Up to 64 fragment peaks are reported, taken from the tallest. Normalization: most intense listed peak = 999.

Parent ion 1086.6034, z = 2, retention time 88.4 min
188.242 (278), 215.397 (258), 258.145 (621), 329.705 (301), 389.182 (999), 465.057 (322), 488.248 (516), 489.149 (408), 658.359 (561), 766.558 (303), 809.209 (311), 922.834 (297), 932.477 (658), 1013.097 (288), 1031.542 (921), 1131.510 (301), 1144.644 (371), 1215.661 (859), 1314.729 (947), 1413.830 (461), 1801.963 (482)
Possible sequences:
1) SLGLPYQVVAIVSGALNNAASK (very likely, 90%)
Mods: none
Elemental formula: C97H162N26O30
Mass error: -1.3 ppm
Matched intensity: 61%
Bond coverage: 7 of 21
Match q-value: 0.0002
Protein: serine--tRNA ligase (ASPBRDRAFT_184768, A0A1L9UAU1)
Position in protein: 322-343
Peak labels: 932.477: y10 | 1031.542: y11 | 1144.644: y12 | 1215.661: y13 | 1314.729: y14 | 1801.963: y18 | 258.145: b3 | 389.182: internal PYQ | 488.248: internal PYQV

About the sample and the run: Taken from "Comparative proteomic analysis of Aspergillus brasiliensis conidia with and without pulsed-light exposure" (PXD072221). The sample under study is from Aspergillus brasiliensis CBS 101740. Sample details: strain: CBS 101740; material: conidia; treatment: pulsed light; dose: 1.24 J/cm2. The protease here was trypsin. Measured on Q Exactive HF.